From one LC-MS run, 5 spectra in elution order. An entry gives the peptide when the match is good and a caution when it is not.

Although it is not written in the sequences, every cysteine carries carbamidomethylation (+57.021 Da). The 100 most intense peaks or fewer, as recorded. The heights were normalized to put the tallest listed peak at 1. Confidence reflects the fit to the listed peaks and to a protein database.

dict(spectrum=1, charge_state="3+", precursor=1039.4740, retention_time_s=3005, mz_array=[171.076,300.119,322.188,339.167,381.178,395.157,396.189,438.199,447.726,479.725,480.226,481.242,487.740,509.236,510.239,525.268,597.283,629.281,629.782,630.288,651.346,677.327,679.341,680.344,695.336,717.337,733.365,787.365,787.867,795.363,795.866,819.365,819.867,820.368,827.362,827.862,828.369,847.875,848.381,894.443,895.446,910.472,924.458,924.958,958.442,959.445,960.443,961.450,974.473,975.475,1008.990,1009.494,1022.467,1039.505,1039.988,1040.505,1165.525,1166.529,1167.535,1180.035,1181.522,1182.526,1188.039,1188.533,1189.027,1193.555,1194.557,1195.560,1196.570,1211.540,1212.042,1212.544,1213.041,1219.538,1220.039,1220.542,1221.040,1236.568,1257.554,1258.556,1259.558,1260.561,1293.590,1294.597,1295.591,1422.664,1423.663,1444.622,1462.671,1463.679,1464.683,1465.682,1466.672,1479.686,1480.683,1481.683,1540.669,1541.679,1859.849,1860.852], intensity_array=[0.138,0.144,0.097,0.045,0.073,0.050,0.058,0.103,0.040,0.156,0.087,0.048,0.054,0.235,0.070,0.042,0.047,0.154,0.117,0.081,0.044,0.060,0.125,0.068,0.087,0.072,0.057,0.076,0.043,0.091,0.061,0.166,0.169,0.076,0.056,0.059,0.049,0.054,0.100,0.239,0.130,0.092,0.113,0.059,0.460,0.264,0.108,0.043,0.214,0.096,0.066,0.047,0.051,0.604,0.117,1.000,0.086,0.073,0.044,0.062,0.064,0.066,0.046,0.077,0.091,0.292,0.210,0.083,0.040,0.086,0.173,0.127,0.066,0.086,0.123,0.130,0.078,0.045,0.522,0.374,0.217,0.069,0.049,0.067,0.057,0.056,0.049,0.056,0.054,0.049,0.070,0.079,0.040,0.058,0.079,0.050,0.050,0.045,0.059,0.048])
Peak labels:
* 300.119 = internal-GEP(+15.99)
* 339.167 = internal-AP(+15.99)GP
* 381.178 = internal-PPGE
* 396.189 = internal-P(+15.99)GPQ
* 447.726 = y10-CH4SO++
* 479.725 = y10++
* 480.226 = y10++ iso1
* 509.236 = internal-P(+15.99)GAP(+15.99)GP
* 510.239 = internal-P(+15.99)GAP(+15.99)GP iso1
* 597.283 = y13-CH4SO++
* 629.281 = y13++
* 629.782 = y13++ iso1
* 630.288 = y13++ iso2
* 677.327 = b8-H2O
* 695.336 = b8
* 717.337 = y7
* 787.365 = y17-CH4SO++
* 787.867 = y17-CH4SO++ iso1
* 819.365 = y17++
* 819.867 = y17++ iso1
* 820.368 = y17++ iso2
* 847.875 = y18++
* 848.381 = y18++ iso1
* 894.443 = y10-CH4SO
* 895.446 = y10-CH4SO iso1
* 958.442 = y10
* 959.445 = y10 iso1
* 960.443 = y10 iso2
* 961.450 = y10 iso3
* 1193.555 = y13-CH4SO
* 1194.557 = y13-CH4SO iso1
* 1195.560 = y13-CH4SO iso2
* 1196.570 = y13-CH4SO iso3
* 1211.540 = y25++
* 1212.042 = y25++ iso1
* 1212.544 = y25++ iso2
* 1213.041 = y25++ iso3
* 1257.554 = y13
* 1258.556 = y13 iso1
* 1259.558 = y13 iso2
* 1260.561 = y13 iso3
* 1294.597 = b14
* 1295.591 = b14 iso1
* 1422.664 = b15
* 1423.663 = b15 iso1
* 1462.671 = b16-NH3
* 1463.679 = b16-NH3 iso1
* 1464.683 = b16-NH3 iso2
* 1465.682 = b16-NH3 iso3
* 1479.686 = b16
* 1480.683 = b16 iso1
* 1481.683 = b16 iso2
* 1540.669 = y16
* 1541.679 = y16 iso1
* 1859.849 = b20
* 1860.852 = b20 iso1
Suggested sequence: GLP(+15.99)GP(+15.99)P(+15.99)GAP(+15.99)GPQGFQGPPGEP(+15.99)GEP(+15.99)GASGPM(+15.99)GPR (very low, 35%)
Neutral mass: 3115.400 Da

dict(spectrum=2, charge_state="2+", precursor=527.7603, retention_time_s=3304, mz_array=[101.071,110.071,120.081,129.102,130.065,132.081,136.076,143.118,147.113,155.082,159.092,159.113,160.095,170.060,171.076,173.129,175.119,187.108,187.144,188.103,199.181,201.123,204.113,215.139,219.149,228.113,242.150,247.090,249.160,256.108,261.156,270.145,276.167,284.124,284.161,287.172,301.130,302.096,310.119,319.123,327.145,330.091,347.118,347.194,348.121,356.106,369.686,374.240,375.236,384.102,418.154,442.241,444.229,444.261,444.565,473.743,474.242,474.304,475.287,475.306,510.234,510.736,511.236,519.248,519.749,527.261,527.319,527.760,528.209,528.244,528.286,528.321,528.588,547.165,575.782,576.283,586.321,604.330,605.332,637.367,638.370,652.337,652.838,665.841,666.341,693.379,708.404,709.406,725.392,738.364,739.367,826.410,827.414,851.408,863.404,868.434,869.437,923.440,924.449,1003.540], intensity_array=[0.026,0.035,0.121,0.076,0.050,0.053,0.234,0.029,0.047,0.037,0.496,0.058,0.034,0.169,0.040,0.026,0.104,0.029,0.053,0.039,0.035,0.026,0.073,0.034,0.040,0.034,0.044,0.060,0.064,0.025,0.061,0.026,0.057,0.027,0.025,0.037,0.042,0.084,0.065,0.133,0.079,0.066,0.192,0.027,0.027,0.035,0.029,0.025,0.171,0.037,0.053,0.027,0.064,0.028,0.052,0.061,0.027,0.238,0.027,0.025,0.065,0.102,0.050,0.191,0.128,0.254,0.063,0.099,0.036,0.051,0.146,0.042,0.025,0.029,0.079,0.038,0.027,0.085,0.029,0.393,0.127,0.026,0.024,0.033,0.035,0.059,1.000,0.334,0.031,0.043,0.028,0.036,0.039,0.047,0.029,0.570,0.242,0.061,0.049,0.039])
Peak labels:
* 136.076 = imm(Y)
* 159.092 = imm(W)
* 160.095 = imm(W) iso1
* 173.129 = internal-VT-CO
* 175.119 = y1
* 201.123 = internal-VT
* 276.167 = y2
* 319.123 = a2
* 347.118 = b2
* 348.121 = b2 iso1
* 375.236 = y3
* 418.154 = b3
* 474.304 = y4
* 475.306 = y4 iso1
* 519.248 = parent-NH3++
* 519.749 = parent-NH3++ iso1
* 527.760 = parent++
* 637.367 = y5
* 638.370 = y5 iso1
* 708.404 = y6
* 709.406 = y6 iso1
* 851.408 = y7-NH3
* 868.434 = y7
* 869.437 = y7 iso1
Suggested sequence: WCAYVVTR (high, 99%)
Precursor mass error: -0.5 ppm
Cleavages seen: 7 of 7
Neutral mass: 1053.506 Da
Specificity: one end was not made by the enzyme
Order taken from the database: none

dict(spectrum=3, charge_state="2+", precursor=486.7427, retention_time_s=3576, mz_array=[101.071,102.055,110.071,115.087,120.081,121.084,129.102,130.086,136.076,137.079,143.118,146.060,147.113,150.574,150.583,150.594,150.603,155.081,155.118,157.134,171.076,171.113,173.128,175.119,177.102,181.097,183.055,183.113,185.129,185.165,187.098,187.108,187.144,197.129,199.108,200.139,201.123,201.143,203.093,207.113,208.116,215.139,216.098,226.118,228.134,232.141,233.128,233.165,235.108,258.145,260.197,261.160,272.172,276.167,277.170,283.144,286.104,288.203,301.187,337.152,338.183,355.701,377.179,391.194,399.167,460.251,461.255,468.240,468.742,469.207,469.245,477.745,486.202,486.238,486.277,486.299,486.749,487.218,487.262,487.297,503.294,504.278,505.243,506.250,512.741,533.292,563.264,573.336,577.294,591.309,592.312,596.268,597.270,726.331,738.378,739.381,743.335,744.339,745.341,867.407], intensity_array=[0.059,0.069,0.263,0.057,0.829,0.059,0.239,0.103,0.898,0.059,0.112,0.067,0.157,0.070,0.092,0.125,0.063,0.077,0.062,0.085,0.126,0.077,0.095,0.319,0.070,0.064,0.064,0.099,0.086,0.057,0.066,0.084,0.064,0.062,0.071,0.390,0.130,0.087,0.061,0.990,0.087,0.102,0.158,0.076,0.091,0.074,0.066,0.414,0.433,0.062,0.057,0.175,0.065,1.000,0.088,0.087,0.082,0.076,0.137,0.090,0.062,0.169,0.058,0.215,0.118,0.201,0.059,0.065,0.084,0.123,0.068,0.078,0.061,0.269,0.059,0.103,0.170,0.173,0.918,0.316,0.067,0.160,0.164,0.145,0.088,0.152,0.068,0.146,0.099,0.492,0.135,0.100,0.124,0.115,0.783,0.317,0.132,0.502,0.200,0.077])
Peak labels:
* 120.081 = imm(F)
* 121.084 = imm(F) iso1
* 136.076 = imm(Y)
* 137.079 = imm(Y) iso1
* 173.128 = internal-SL-CO
* 175.119 = y1
* 183.113 = internal-SL-H2O
* 201.123 = internal-SL
* 207.113 = a2
* 208.116 = a2 iso1
* 235.108 = b2
* 276.167 = y2
* 277.170 = y2 iso1
* 391.194 = y3
* 469.207 = b4
* 504.278 = y4
* 591.309 = y5
* 592.312 = y5 iso1
* 738.378 = y6
* 739.381 = y6 iso1
Suggested sequence: AYFSLDTR (high, 99%)
Precursor mass error: -0.4 ppm
Cleavages seen: 6 of 7
Neutral mass: 971.471 Da
Specificity: one end was not made by the enzyme
Order taken from the database: A1-Y2

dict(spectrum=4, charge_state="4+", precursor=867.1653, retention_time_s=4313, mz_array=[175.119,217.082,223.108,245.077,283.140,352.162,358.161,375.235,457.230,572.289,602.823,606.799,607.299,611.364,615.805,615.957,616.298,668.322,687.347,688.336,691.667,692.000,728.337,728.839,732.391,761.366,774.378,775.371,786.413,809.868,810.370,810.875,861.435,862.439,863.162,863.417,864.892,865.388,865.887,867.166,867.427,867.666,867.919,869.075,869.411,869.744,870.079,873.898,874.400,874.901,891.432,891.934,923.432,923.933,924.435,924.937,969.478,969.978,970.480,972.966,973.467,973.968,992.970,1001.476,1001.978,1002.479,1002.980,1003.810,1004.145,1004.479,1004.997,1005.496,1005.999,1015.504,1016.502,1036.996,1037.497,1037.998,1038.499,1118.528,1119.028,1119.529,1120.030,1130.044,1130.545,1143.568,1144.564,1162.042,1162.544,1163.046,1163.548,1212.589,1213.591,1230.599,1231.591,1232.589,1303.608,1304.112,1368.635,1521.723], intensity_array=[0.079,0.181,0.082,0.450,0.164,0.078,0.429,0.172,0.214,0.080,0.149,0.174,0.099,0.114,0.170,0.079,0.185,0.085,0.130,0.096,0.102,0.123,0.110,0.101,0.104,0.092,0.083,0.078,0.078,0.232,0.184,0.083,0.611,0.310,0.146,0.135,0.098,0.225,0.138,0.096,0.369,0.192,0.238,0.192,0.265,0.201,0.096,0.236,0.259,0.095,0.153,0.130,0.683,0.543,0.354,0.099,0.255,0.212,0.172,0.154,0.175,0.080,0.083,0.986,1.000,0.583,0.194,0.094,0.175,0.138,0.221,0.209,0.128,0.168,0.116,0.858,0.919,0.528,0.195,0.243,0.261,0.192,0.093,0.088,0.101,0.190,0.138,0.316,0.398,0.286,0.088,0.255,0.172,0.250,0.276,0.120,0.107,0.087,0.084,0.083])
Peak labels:
* 175.119 = y1
* 217.082 = a2
* 245.077 = b2
* 283.140 = internal-PGQ
* 358.161 = b3
* 375.235 = y3
* 457.230 = b4
* 572.289 = b10++
* 606.799 = b11-H2O++
* 607.299 = b11-H2O++ iso1
* 611.364 = y5
* 615.805 = b11++
* 615.957 = y15+++
* 688.336 = b12-H2O++
* 691.667 = y18+++
* 692.000 = y18+++ iso1
* 728.337 = y12++
* 728.839 = y12++ iso1
* 732.391 = b6
* 761.366 = b14++
* 809.868 = y13++
* 810.370 = y13++ iso1
* 810.875 = y13++ iso2
* 861.435 = b7
* 862.439 = b7 iso1
* 864.892 = y14-H2O++
* 865.388 = y14-NH3++
* 865.887 = y14-NH3++ iso1
* 867.166 = parent++++
* 869.075 = y23+++
* 869.411 = y23+++ iso1
* 869.744 = y23+++ iso2
* 870.079 = y23+++ iso3
* 873.898 = y14++
* 874.400 = y14++ iso1
* 874.901 = y14++ iso2
* 891.432 = y15-CH4SO++
* 891.934 = y15-CH4SO++ iso1
* 923.432 = y15++
* 923.933 = y15++ iso1
* 924.435 = y15++ iso2
* 924.937 = y15++ iso3
* 969.478 = y17-CH4SO++
* 969.978 = y17-CH4SO++ iso1
* 970.480 = y17-CH4SO++ iso2
* 972.966 = y16++
* 973.467 = y16++ iso1
* 973.968 = y16++ iso2
* 992.970 = y17-NH3++
* 1001.476 = y17++
* 1001.978 = y17++ iso1
* 1002.479 = y17++ iso2
* 1002.980 = y17++ iso3
* 1003.810 = y26+++
* 1004.145 = y26+++ iso1
* 1004.479 = y26+++ iso2
* 1004.997 = y18-CH4SO++
* 1005.496 = y18-CH4SO++ iso1
* 1005.999 = y18-CH4SO++ iso2
* 1015.504 = b9
* 1016.502 = b9 iso1
* 1036.996 = y18++
* 1037.497 = y18++ iso1
* 1037.998 = y18++ iso2
* 1038.499 = y18++ iso3
* 1118.528 = y19++
* 1119.028 = y19++ iso1
* 1119.529 = y19++ iso2
* 1120.030 = y19++ iso3
* 1130.044 = y20-CH4SO++
* 1130.545 = y20-CH4SO++ iso1
* 1143.568 = b10
* 1144.564 = b10 iso1
* 1162.042 = y20++
* 1162.544 = y20++ iso1
* 1163.046 = y20++ iso2
* 1163.548 = y20++ iso3
* 1212.589 = b11-H2O
* 1213.591 = b11-H2O iso1
* 1230.599 = b11
* 1368.635 = y11
* 1521.723 = b14
Suggested sequence: DELVKFEPGQSYAGVVQYSHSQ(+0.98)M(+15.99)QEHVSLR (fairly high, 85%); or DELVKFEPGQSYAGVVQYSHSQM(+15.99)Q(+0.98)EHVSLR (very low, 15%)
The peaks do not settle the modification site.
Precursor mass error: +0.4 ppm
Cleavages seen: 19 of 29
Neutral mass: 3464.632 Da
Order taken from the database: D1-E2, K5-F6, P8-G9, H20-E25, H26-V27, S28-L29

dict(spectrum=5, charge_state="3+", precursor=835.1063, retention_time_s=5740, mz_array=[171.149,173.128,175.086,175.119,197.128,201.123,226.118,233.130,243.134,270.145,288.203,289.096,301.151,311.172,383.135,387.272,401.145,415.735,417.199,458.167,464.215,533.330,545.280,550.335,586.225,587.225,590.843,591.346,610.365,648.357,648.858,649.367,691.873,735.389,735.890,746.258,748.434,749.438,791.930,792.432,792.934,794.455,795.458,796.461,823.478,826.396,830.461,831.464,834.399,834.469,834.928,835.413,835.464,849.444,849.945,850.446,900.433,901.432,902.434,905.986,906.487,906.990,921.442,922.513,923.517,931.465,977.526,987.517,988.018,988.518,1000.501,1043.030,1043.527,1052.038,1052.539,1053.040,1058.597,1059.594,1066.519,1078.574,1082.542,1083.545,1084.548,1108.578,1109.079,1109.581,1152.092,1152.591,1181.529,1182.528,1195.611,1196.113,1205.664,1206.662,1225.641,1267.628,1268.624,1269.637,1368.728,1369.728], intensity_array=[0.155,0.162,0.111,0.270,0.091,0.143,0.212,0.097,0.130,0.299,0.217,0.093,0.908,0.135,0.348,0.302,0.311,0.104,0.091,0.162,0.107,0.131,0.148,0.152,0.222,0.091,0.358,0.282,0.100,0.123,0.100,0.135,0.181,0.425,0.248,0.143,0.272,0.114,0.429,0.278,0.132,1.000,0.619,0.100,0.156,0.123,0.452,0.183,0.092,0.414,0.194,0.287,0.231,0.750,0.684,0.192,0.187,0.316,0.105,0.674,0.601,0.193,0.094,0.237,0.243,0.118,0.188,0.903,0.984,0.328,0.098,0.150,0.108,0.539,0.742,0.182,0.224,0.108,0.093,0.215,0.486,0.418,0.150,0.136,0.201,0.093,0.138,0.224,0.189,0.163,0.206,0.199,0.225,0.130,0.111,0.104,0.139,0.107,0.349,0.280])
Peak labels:
* 173.128 = a2
* 175.119 = y1
* 201.123 = b2
* 226.118 = internal-PAG
* 270.145 = b3-H2O
* 417.199 = internal-SSLE
* 533.330 = y10++
* 590.843 = y11++
* 591.346 = y11++ iso1
* 610.365 = y6
* 648.357 = y12++
* 648.858 = y12++ iso1
* 691.873 = y13++
* 735.389 = y14++
* 735.890 = y14++ iso1
* 791.930 = y15++
* 792.432 = y15++ iso1
* 792.934 = y15++ iso2
* 849.444 = y16++
* 849.945 = y16++ iso1
* 850.446 = y16++ iso2
* 905.986 = y17++
* 906.487 = y17++ iso1
* 906.990 = y17++ iso2
* 987.517 = y18++
* 988.018 = y18++ iso1
* 988.518 = y18++ iso2
* 1043.030 = y19-H2O++
* 1043.527 = y19-H2O++ iso1
* 1052.038 = y19++
* 1052.539 = y19++ iso1
* 1053.040 = y19++ iso2
* 1108.578 = y20++
* 1109.079 = y20++ iso1
* 1109.581 = y20++ iso2
* 1152.092 = y21++
* 1152.591 = y21++ iso1
* 1195.611 = y22++
* 1196.113 = y22++ iso1
Suggested sequence: LSSLEYLDLSSN(+0.98)N(+0.98)LSRVPAGLPR (high, 99%)
Precursor mass error: +0.2 ppm
Cleavages seen: 15 of 22
Neutral mass: 2502.297 Da
Order taken from the database: L14-V17, P18-P22

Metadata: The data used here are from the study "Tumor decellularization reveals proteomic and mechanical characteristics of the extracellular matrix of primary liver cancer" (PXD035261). The material is from Homo sapiens. Peptides were generated by digestion with trypsin. Fragmentation: HCD; instrument: Orbitrap Fusion Lumos.